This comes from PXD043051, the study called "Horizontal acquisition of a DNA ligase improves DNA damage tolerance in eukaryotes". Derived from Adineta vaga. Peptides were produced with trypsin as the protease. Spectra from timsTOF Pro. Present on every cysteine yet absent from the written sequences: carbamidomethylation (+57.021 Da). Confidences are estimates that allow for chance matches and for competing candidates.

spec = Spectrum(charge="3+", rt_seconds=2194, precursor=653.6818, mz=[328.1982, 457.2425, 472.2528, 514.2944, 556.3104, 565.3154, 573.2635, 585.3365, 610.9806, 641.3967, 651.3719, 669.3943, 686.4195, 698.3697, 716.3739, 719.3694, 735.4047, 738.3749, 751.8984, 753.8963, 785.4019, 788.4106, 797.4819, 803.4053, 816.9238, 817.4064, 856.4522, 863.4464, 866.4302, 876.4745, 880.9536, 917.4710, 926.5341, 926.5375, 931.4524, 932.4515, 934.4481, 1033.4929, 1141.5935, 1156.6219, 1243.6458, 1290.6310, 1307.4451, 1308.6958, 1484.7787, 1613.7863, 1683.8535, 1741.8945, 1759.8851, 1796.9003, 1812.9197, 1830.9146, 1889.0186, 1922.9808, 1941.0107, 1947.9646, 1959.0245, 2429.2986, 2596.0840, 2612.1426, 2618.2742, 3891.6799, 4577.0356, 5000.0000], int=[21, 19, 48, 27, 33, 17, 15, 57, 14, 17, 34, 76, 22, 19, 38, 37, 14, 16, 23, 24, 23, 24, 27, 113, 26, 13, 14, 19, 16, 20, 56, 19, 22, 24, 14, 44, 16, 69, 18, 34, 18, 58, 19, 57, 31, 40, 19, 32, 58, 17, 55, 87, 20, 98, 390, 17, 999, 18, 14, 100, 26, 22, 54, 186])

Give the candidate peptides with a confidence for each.
KAQEVLKETESMISHTK
Confidence in the match: 99%

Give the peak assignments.
mz,ion
328.1982,b3
457.2425,b4
472.2528,y4
514.2944,b9++
556.3104,b5
573.2635,y10-NH3++
585.3365,y5
610.9806,y16+++
641.3967,a6
651.3719,b6-H2O
669.3943,b6
698.3697,y6-H2O
716.3739,y6
751.8984,y13++
785.4019,y7-H2O
797.4819,b7
803.4053,y7
856.4522,b15++
926.5341,b8
932.4515,y8
1033.4929,y9
1156.6219,b10
1243.6458,b11
1290.6310,y11
1484.7787,y13-H2O
1741.8945,y15-H2O
1759.8851,y15
1812.9197,b16
1830.9146,y16
1959.0245,precursor